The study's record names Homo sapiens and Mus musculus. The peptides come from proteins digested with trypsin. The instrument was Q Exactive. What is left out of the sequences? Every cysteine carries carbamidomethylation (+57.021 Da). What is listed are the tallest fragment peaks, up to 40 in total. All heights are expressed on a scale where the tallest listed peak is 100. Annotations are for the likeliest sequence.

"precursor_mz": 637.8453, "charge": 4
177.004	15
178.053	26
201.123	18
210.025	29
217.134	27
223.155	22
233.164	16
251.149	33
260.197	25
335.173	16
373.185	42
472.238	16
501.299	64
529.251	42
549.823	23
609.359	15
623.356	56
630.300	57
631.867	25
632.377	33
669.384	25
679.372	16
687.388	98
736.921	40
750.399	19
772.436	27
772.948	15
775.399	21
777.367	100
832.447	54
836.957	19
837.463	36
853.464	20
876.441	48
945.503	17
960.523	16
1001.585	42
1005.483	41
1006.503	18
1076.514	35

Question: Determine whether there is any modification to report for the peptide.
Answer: No modifications to list.

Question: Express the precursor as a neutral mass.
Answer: Evaluating 4 × (m/z − 1.00728) gives 2547.352 Da.

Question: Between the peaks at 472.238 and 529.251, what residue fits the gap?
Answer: It works out to 57.013, which fits glycine (G) (residue mass 57.021).

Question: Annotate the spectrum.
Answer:
- y7, 777.37
- b11(2+), 687.39
- b8(2+), 501.30
- y6, 630.30
- b10(2+), 623.36
- y8, 876.44
- y5, 529.25
- b8, 1001.59
- int. QPF, 373.19
- y9, 1005.48
- b12(2+), 736.92
- b14(2+) 13C, 837.46
- y10, 1076.51
- b13(2+), 772.44
- b9(2+), 549.82
- b14(2+), 836.96
- int. LS, 201.12
- y3, 335.17
- y4, 472.24

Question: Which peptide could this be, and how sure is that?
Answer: KIQRFLSQPFQVAEVFTGHMGK
Certainty: 0.99

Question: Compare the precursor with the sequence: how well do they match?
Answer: Taking 637.8428 as the calculated m/z, the error equals +3.9 ppm.

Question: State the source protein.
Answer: ATP synthase F(1) complex subunit beta, mitochondrial (ATP5F1B, P06576, Homo sapiens), residues 459 to 480; number of other genes with the same peptide: 1.